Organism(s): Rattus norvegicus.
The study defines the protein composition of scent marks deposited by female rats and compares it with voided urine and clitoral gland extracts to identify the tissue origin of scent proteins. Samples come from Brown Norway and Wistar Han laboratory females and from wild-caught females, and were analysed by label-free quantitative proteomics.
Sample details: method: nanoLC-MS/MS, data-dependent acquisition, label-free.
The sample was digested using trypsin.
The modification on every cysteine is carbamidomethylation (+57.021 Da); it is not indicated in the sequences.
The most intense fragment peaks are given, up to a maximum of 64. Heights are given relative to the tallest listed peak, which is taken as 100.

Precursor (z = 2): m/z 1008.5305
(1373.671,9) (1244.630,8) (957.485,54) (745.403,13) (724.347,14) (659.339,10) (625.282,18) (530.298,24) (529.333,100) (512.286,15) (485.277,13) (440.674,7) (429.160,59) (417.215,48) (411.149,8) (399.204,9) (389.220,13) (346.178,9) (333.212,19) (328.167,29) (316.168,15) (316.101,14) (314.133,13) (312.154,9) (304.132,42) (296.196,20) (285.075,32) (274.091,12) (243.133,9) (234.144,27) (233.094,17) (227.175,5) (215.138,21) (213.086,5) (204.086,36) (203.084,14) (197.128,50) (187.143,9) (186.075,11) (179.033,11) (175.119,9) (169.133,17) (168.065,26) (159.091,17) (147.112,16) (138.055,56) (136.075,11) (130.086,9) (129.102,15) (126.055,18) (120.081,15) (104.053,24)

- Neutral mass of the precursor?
  Taking the proton mass 1.00728 off the m/z and then multiplying by 2 gives 2015.046 Da.

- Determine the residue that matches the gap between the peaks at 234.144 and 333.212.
  Peak-to-peak difference 99.068; matches valine (V), residue mass 99.068.

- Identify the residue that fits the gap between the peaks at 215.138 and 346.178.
  The gap equals 131.040 and corresponds to methionine (M), which has a residue mass of 131.040.

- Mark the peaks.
  imm(M) (104.053); y1-H2O (129.102); y1-NH3 (130.086); y1 (147.112); a2 (187.143); b2-H2O (197.128); int. MA (203.084); int. PD (213.086); b2 (215.138); int. LL (227.175); int. TM (233.094); y2 (234.144); int. LE (243.133); int. PVV (296.196); int. TMA (304.132); int. DPV (312.154); int. PDT (314.133); int. MAL (316.168); b3-H2O (328.167); y3 (333.212); b3 (346.178); a4 (389.220); b4-H2O (399.204); b4 (417.215); int. PDTD (429.160); b5-H2O (512.286); y5 (529.333); b5 (530.298); int. PDTDPV (625.282); y7 (745.403); y9 (957.485); y12 (1244.630); y13 (1373.671)

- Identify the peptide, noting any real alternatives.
  ITMALLESSLPDTDPVVSK
Est. probability: 0.99
Lower-ranked matches: none in contention